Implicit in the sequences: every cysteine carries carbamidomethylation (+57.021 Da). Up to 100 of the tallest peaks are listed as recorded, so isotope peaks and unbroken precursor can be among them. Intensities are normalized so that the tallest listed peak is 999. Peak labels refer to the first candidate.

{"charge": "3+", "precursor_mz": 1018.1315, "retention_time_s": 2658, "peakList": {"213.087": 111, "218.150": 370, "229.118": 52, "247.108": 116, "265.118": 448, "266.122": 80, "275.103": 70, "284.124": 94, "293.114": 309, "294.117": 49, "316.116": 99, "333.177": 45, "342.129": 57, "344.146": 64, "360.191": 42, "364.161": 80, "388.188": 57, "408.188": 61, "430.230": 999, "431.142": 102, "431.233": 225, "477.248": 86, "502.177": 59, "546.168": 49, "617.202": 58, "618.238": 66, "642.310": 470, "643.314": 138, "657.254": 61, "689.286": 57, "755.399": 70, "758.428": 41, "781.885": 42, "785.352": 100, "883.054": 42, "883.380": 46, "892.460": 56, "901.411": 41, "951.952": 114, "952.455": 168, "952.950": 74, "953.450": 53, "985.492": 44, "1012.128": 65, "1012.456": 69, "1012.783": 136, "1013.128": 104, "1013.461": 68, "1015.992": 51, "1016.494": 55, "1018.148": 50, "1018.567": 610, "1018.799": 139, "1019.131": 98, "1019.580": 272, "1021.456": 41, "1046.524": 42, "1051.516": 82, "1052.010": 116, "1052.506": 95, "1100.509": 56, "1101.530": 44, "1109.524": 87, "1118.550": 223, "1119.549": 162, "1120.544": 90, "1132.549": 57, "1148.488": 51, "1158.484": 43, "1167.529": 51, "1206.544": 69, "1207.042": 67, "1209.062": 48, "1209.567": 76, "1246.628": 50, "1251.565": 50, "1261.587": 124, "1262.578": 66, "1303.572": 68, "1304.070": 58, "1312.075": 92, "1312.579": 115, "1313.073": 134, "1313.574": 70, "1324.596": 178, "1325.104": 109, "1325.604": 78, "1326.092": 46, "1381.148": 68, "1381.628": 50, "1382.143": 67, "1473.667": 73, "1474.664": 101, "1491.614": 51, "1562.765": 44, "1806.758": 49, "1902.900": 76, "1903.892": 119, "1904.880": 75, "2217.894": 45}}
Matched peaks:
218.150,y2 +AK
333.177,y3 +D
430.230,y4 +P
642.310,y6 +PD
755.399,y7 +I
892.460,y8 +H
1118.550,y10 +PE
1246.628,y11 +K
1902.900,y16
951.952,y16^2
1015.992,y17^2 +K
1051.516,y18^2 +A
1209.062,y21^2 +AED
293.114,b2 +EY
1491.614,b13
1806.758,b15 +WE
1312.075,b22^2
1101.530,y10-NH3
1100.509,y19-NH3^2
275.103,b2-H2O
388.188,b3-H2O
618.238,b5-H2O
689.286,b6-H2O
1303.572,b22-NH3^2
265.118,a2
1012.128,prec-H2O^3
213.087,internal-PD
229.118,internal-ID
284.124,internal-PDA
316.116,internal-DAE
342.129,internal-PED
344.146,internal-IDD
364.161,internal-PEH
431.142,internal-DDAE
477.248,internal-PEHI
657.254,internal-PEDWE
785.352,internal-PEDWEK
266.122,a2 isotope
294.117,b2 isotope
431.233,y4 isotope
643.314,y6 isotope
952.455,y16^2 isotope
952.950,y16^2 2nd isotope
953.450,y16^2 3rd isotope
1012.456,prec-H2O^3 isotope
1012.783,prec-H2O^3 2nd isotope
1016.494,y17^2 isotope
1052.010,y18^2 isotope
1052.506,y18^2 2nd isotope
1119.549,y10 isotope
1120.544,y10 2nd isotope
1209.567,y21^2 isotope
1304.070,b22-NH3^2 isotope
1312.579,b22^2 isotope
1313.073,b22^2 2nd isotope
1313.574,b22^2 3rd isotope
1903.892,y16 isotope
ID: EYIDDAEDAKPEDWEKPEHIPDPDAK (prob. 99%)
Modified residues: none; Elemental formula: C134H194N32O50; Share of listed intensity explained: 66%; Backbone bonds with an ion: 14 of 25; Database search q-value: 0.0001

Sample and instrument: The digestion used trypsin. Tandem mass spectra were obtained by HCD.